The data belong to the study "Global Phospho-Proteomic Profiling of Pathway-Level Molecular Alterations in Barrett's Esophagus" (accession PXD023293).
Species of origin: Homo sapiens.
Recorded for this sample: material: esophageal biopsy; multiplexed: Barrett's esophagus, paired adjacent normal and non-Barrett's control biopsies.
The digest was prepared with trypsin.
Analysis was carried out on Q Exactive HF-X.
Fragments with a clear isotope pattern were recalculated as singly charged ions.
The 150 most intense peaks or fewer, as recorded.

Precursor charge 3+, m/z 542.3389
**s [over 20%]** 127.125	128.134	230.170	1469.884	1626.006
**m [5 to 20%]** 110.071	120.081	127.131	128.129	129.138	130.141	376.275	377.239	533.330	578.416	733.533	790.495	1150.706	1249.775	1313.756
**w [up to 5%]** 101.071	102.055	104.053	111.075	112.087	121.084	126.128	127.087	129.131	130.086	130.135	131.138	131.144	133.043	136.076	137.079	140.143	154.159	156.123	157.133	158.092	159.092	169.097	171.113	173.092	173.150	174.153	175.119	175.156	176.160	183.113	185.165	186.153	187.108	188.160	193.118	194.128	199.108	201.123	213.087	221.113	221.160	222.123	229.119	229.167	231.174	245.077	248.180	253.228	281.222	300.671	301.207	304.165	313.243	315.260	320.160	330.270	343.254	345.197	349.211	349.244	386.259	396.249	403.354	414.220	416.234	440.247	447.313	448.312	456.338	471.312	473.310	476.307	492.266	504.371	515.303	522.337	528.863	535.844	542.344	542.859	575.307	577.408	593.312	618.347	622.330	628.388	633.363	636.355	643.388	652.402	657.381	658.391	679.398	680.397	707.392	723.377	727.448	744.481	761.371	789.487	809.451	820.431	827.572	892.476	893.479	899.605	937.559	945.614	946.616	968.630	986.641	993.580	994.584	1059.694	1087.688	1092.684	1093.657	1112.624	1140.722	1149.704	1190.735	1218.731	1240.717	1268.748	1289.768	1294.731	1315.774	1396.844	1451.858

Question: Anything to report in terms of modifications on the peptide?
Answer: Yes, record a TMT 6/10/11-plex tag on the N-terminus, a TMT 6/10/11-plex tag on K7 and a TMT 6/10/11-plex tag on K8.

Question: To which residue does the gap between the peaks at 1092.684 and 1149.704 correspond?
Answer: The difference is 57.020, which corresponds to glycine (G), residue mass 57.021.

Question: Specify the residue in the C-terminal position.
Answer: It is lysine (K).

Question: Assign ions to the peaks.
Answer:
y1	376.275
y2	733.533
y4	945.614
y4++	473.310
y5	1092.684
y6	1149.704
b1	377.239
b2	476.307
b3	533.330
b4	680.397
b6	892.476
a1	349.244
a2	448.312
a4	652.402
int. VGF	304.165
imm. F	120.081
tag ion	230.170
tag reporter	126.128
tag reporter	127.125
tag reporter	127.131
tag reporter	128.129
tag reporter	128.134
tag reporter	129.131
tag reporter	129.138
tag reporter	130.135
tag reporter	130.141
tag reporter	131.138
tag reporter	131.144
imm. F isotope	121.084
tag ion isotope	231.174
y4 isotope	946.616

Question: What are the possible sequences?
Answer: [TMT6plex]-FVGFPDK[TMT6plex]K[TMT6plex]
Match probability: 0.99
Not ruled out: none

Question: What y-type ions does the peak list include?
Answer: y1, y2, y4, y5 and y6.

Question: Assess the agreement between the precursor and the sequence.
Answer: By calculation the m/z is 542.3392, which means an error of -0.5 ppm.

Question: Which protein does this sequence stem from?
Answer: Hyaluronan and proteoglycan link protein 1 (HAPLN1, P10915), residues 334 to 341.

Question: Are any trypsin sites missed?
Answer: 1, on the C-terminal side of K7.